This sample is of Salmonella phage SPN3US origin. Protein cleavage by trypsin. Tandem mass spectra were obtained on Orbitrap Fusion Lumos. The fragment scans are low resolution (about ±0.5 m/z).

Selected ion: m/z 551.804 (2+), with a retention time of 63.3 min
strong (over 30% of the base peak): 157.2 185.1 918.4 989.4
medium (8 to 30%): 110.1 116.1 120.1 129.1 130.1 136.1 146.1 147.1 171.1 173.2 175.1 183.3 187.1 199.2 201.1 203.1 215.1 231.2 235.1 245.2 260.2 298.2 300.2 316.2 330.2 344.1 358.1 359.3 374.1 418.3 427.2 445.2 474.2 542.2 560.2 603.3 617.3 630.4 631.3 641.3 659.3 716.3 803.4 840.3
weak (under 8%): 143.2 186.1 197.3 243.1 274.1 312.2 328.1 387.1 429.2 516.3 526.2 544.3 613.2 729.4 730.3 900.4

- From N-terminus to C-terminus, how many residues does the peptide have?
  10 residues.

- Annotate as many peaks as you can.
  y1 +K at 147.1, y2 +L at 260.2, y3 +V at 359.3, y4 +D at 474.2, y5 +E at 603.3, y6 +L at 716.3, y7 +S at 803.4, y8 +D at 918.4, y9 +A at 989.4, b2 +LA at 185.1, b3 +D at 300.2, b4 +S at 387.1, y1-18 at 129.1, y2-17 at 243.1, y8-18 at 900.4, a2 at 157.2

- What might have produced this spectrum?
    LADSLEDVLK (0.99)

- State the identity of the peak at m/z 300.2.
  For m/z 300.2, the assignment is b3: the first 3 residues (LAD), charge 1+.

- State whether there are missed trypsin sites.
  The peptide contains none.

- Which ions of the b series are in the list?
  b2, b3 and b4.

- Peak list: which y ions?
  y1, y2, y3, y4, y5, y6, y7, y8 and y9.